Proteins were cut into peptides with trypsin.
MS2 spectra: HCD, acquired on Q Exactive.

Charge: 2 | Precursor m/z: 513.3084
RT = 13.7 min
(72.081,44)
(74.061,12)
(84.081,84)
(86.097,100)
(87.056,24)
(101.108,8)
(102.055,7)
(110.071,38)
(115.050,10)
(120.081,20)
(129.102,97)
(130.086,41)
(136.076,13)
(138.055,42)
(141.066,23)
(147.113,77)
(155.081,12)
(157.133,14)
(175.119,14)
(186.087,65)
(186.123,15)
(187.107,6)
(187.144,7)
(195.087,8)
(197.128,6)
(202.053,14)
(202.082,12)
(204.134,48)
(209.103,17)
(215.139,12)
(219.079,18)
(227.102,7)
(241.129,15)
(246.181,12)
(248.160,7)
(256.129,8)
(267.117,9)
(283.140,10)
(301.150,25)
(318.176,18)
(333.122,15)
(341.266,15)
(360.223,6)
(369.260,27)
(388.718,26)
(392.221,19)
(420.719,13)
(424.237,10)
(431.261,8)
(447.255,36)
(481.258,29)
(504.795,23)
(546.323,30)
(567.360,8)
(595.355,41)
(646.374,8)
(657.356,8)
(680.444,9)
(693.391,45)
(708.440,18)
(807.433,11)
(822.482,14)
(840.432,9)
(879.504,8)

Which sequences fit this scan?
RVIPELNGK (prob. 0.99)

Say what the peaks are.
* 86.097 = Imm-L/I
* 129.102 = y1-H2O+
* 84.081 = Imm-K-NH3
* 147.113 = y1+
* 204.134 = y2+
* 72.081 = Imm-V
* 595.355 = b5+
* 130.086 = y1-NH3+
* 369.260 = b3+
* 301.150 = y3-NH3+
* 87.056 = Imm-N
* 504.795 = p-NH3++
* 318.176 = y3+
* 708.440 = b6+
* 186.123 = y2-H2O+
* 341.266 = a3+
* 822.482 = b7+
* 680.444 = a6+
* 657.356 = y6+
* 431.261 = y4+
* 567.360 = a5+
* 879.504 = b8+
* 101.108 = Imm-K
* 102.055 = Imm-E
* 187.107 = y2-NH3+